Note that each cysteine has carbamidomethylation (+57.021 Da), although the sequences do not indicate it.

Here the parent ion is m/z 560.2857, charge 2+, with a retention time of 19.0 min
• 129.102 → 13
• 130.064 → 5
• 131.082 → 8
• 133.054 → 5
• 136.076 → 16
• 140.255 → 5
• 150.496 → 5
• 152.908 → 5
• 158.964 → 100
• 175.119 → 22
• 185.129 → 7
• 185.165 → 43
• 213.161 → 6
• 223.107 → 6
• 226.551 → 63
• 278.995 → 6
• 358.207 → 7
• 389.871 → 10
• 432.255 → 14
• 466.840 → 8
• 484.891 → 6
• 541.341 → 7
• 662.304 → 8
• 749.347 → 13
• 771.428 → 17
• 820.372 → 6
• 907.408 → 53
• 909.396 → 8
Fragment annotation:
y1 +R: 175.119
y4 +GTV: 432.255
y6 +DD: 662.304
y7 +S: 749.347
y8 +A: 820.372
y9 +S: 907.408
b2 +LV: 213.161
y3-NH3: 358.207
a2: 185.165
Best match: LVSASDDGTVR (prob. 0.99)
Mass error: +0.1 ppm
Matched intensity: 36%
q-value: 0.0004
Order not shown by the fragments: L1-V2, G8-V10

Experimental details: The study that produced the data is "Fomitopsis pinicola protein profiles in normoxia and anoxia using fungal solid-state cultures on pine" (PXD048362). The sample is from Fomitopsis pinicola. Proteins were proteolysed with trypsin. Note that the instrument was Orbitrap Exploris 480.